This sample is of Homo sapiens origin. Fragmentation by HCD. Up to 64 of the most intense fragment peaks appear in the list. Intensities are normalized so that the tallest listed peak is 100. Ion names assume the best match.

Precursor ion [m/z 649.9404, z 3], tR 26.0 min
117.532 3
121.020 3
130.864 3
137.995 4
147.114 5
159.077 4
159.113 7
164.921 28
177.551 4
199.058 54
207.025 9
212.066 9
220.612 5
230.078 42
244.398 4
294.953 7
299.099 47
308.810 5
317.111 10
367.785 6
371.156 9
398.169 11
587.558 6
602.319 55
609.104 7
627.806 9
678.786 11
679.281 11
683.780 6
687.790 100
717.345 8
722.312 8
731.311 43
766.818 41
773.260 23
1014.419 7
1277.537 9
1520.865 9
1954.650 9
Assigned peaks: {"147.114": "y1+", "602.319": "y5+", "717.345": "y6+", "687.790": "y13++", "731.311": "y14++", "766.818": "y15++", "230.078": "b2+", "317.111": "b3+", "678.786": "y13-H2O++", "679.281": "y13-NH3++", "212.066": "b2-H2O+", "299.099": "b3-H2O+", "398.169": "b4-H2O+", "159.077": "internal-AS"}
Top candidate: DNSVASPGTGDDDDPDKDK - 0.99
Modified residues: none
Molecular formula: C76H118N22O38
Mass error: +0.8 ppm
Share of listed intensity explained: 62%
Stretches of unproven order: D1-N2, P7-D13, P15-D18